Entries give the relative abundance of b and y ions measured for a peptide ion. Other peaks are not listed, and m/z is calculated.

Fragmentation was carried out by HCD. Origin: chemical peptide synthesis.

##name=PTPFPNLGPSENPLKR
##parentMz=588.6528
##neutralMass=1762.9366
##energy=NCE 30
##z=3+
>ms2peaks
	661.365  100.0 = y12++
	783.425  48.7 = y14++
	199.108  22.0 = b2+
	997.543  12.9 = y9+
	734.899  12.9 = y13++
	940.521  12.4 = y8+
	499.275  9.0 = y9++
	470.764  8.3 = y8++
	833.949  6.2 = y15++
	654.325  6.0 = b6+
	513.351  5.9 = y4+
	627.394  5.0 = y5+
	555.817  4.6 = y10++
	175.119  4.6 = y1+
	612.838  4.1 = y11++
	1321.722  3.5 = y12+
	443.229  3.4 = b4+
	843.468  2.5 = y7+
	756.436  2.4 = y6+
	1110.627  2.0 = y10+
	314.200  1.7 = y5++
	257.179  1.6 = y4++
	767.409  1.3 = b7+
	824.430  1.0 = b8+

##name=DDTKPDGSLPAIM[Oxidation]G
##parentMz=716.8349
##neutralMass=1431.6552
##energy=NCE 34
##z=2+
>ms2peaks
	223.075  100.0 = y2+
	504.249  40.4 = y5+
	336.159  28.2 = y3+
	929.421  26.2 = b9+
	1097.511  23.2 = b11+
	816.337  6.9 = b8+
	513.741  5.9 = b10++
	231.061  5.5 = b2+
	1210.595  5.3 = b12+
	332.109  4.4 = b3+
	672.284  3.9 = b6+
	549.259  3.7 = b11++
	407.196  2.5 = y4+
	460.204  2.4 = b4+
	557.257  2.2 = b5+
	617.333  2.1 = y6+
	729.305  1.8 = b7+
	465.214  1.6 = b9++
	973.466  1.2 = y10+
	408.672  0.7 = b8++
	1026.474  0.6 = b10+
	605.801  0.5 = b12++

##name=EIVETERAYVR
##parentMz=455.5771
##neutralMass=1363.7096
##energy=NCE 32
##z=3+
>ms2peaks
	561.799  100.0 = y9++
	512.265  87.4 = y8++
	447.743  44.1 = y7++
	175.119  12.5 = y1+
	332.698  6.8 = y5++
	508.288  5.4 = y4+
	618.341  4.4 = y10++
	397.219  4.2 = y6++
	437.251  2.7 = y3+
	243.134  2.6 = b2+
	274.187  1.8 = y2+
	342.202  0.5 = b3+

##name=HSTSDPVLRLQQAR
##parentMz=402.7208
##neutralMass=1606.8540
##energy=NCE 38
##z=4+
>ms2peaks
	442.775  100.0 = y7++
	492.309  67.0 = y8++
	528.205  45.1 = b5+
	540.835  45.0 = y9++
	225.098  43.3 = b2+
	175.119  39.8 = y1+
	615.357  28.5 = y5+
	502.273  14.4 = y4+
	386.233  9.2 = y6++
	374.215  8.5 = y3+
	413.178  7.9 = b4+
	246.156  6.2 = y2+
	326.146  4.7 = b3+
	360.893  2.4 = y9+++
	313.132  2.2 = b6++

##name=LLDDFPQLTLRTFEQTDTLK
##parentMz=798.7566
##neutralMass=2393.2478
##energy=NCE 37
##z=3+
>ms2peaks
	895.986  100.0 = y15++
	147.113  74.0 = y1+
	227.175  54.0 = b2+
	260.197  53.4 = y2+
	361.245  51.5 = y3+
	969.520  34.4 = y16++
	1084.547  32.8 = y18++
	342.202  22.1 = b3+
	476.271  21.9 = y4+
	577.319  21.0 = y5+
	457.229  18.0 = b4+
	705.378  15.4 = y6+
	783.430  12.6 = y13++
	1452.769  11.4 = y12+
	847.460  10.6 = y14++
	1565.853  9.3 = y13+
	1693.912  9.1 = y14+
	1082.536  9.0 = y9+
	834.420  8.7 = y7+
	1790.965  8.6 = y15+
	1027.034  8.4 = y17++
	1238.638  7.5 = y10+
	1351.722  6.6 = y11+
	726.888  5.2 = y12++

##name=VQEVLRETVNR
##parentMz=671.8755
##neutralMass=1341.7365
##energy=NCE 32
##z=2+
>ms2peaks
	175.119  100.0 = y1+
	228.134  77.0 = b2+
	493.791  69.5 = y8++
	357.177  63.1 = b3+
	1168.632  52.3 = b10+
	489.278  44.5 = y4+
	618.321  38.6 = y5+
	854.473  20.5 = b7+
	1054.589  18.3 = b9+
	558.312  18.0 = y9++
	622.341  17.5 = y10++
	456.245  15.1 = b4+
	725.430  14.7 = b6+
	289.162  13.9 = y2+
	955.521  11.2 = b8+
	388.230  7.9 = y3+
	444.257  7.4 = y7++
	387.714  5.4 = y6++
	569.329  4.0 = b5+
	478.264  3.9 = b8++
	1115.617  3.0 = y9+
	774.422  2.8 = y6+
	584.820  2.4 = b10++
	887.506  1.7 = y7+
	986.574  1.4 = y8+

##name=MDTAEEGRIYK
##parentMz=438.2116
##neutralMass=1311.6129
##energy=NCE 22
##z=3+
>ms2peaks
	591.293  100.0 = y10++
	533.780  57.2 = y9++
	247.075  13.3 = b2+
	483.256  12.0 = y8++
	447.738  5.4 = y7++
	147.113  2.9 = y1+
	894.468  2.6 = y7+
	318.695  2.2 = y5++
	765.425  1.7 = y6+
	636.383  1.6 = y5+
	383.216  1.4 = y6++
	348.122  1.3 = b3+
	310.176  1.2 = y2+
	965.505  1.0 = y8+
	423.260  0.4 = y3+
	419.159  0.3 = b4+

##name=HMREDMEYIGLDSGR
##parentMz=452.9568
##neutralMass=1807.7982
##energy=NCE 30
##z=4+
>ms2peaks
	465.184  100.0 = b7++
	434.199  94.4 = y4+
	546.716  89.0 = b8++
	604.305  61.9 = y6+
	319.172  56.0 = y3+
	929.360  39.9 = b7+
	631.768  20.3 = b10++
	335.142  16.7 = b5++
	1092.424  15.7 = b8+
	175.119  11.8 = y1+
	547.283  9.7 = y5+
	232.140  8.4 = y2+
	400.663  8.4 = b6++
	669.277  5.1 = b5+
	603.258  4.3 = b9++
	800.318  3.8 = b6+
	269.107  1.7 = b2+
	217.603  1.6 = y4++
	160.090  1.1 = y3++

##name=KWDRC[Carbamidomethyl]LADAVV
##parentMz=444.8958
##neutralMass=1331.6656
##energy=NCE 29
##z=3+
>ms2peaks
	558.766  100.0 = b9++
	523.248  60.9 = b8++
	118.086  56.5 = y1+
	608.301  17.5 = b10++
	465.734  13.9 = b7++
	1116.526  13.3 = b9+
	1045.488  6.1 = b8+
	430.208  4.7 = b3+
	430.216  4.7 = b6++
	930.461  2.9 = b7+
	452.239  2.9 = y8++
	217.155  2.9 = y2+
	509.753  2.3 = y9++
	859.424  1.3 = b6+
	373.674  0.8 = b5++
	474.256  0.8 = y5+
	315.182  0.5 = b2+

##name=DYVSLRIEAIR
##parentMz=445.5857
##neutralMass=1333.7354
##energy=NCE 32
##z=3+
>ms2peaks
	528.830  100.0 = y9++
	479.296  67.7 = y8++
	175.119  12.1 = y1+
	279.098  10.6 = b2+
	601.367  6.1 = y5+
	435.780  6.0 = y7++
	359.240  4.8 = y3+
	488.283  3.3 = y4+
	610.362  2.3 = y10++
	379.238  2.2 = y6++
	288.203  0.8 = y2+
	378.166  0.6 = b3+
	734.383  0.2 = b6+

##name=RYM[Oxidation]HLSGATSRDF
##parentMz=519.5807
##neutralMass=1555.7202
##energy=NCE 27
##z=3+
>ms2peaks
	840.385  100.0 = y8+
	604.266  81.1 = b4+
	359.179  57.5 = b5++
	302.637  53.7 = b4++
	753.353  48.5 = y7+
	402.695  45.7 = b6++
	625.294  20.7 = y5+
	431.205  15.0 = b7++
	466.724  13.2 = b8++
	696.328  8.7 = b12++
	696.331  8.7 = y6+
	524.246  8.6 = y4+
	477.238  7.8 = y9++
	953.469  6.0 = y9+
	717.350  3.6 = b5+
	517.248  3.4 = b9++
	545.767  3.1 = y10++
	420.696  2.7 = y8++
	437.214  1.7 = y3+
	166.086  1.5 = y1+
	313.151  1.2 = y5++
	281.113  0.9 = y2+
	320.172  0.9 = b2+
	348.669  0.7 = y6++

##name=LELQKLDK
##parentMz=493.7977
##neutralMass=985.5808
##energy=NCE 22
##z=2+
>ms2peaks
	744.461  100.0 = y6+
	243.134  68.7 = b2+
	372.734  28.7 = y6++
	840.483  23.2 = b7+
	437.256  23.1 = y7++
	631.377  21.2 = y5+
	873.504  16.6 = y7+
	147.113  14.3 = y1+
	503.319  10.2 = y4+
	262.140  8.7 = y2+
	356.218  8.1 = b3+
	725.456  6.8 = b6+
	375.224  6.6 = y3+
	484.277  4.7 = b4+
	612.372  1.7 = b5+
	420.745  1.0 = b7++

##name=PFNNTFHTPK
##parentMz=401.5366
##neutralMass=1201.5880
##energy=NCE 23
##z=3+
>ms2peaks
	553.275  100.0 = y9++
	479.741  53.3 = y8++
	482.272  31.0 = y4+
	244.166  18.0 = y2+
	345.213  16.4 = y3+
	574.262  16.2 = b5+
	629.341  15.7 = y5+
	429.698  13.4 = b7++
	245.128  12.1 = b2+
	241.640  11.9 = y4++
	473.214  11.2 = b4+
	147.113  9.1 = y1+
	528.749  7.3 = b9++
	359.171  6.4 = b3+
	422.719  6.0 = y7++
	365.698  5.6 = y6++
	315.174  5.2 = y5++
	730.388  4.7 = y6+
	844.431  4.3 = y7+
	721.330  3.1 = b6+
	959.437  2.5 = b8+
	958.474  1.0 = y8+